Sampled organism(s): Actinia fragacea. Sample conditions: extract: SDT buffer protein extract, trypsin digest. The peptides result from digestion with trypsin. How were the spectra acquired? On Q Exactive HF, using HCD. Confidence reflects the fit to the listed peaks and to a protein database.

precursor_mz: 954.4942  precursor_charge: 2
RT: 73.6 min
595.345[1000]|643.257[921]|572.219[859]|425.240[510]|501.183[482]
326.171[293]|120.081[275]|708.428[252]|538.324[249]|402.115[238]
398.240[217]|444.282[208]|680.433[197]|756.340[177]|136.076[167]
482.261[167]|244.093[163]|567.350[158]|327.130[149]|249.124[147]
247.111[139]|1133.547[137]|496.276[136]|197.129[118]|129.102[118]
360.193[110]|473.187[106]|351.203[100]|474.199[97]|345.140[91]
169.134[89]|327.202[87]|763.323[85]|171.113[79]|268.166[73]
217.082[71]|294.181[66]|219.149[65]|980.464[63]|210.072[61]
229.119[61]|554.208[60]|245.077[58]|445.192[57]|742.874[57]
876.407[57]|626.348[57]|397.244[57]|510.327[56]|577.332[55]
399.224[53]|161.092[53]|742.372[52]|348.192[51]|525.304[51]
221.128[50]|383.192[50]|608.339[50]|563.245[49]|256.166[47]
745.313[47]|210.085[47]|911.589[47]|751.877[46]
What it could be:
1) DQTFAEAIKEPGITFVAA | 0.90
Error: +3.2 ppm | Share of listed intensity explained: 13% | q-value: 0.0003 | Neutral mass: 1906.974 Da | Peptide ends: one end was not made by the enzyme | Order not shown by the fragments: D1-Q2, F4-A5, E6-A7, K9-E10, P11-V16
Peak identities:
120.081,immonium F
161.092,y2
244.093,b2
327.130,b3-H2O
345.140,b3
474.199,b4-H2O
563.245,b5
742.372,b14-H2O++
742.874,b14-NH3++
745.313,b7-H2O
763.323,b7
876.407,b8
1133.547,b10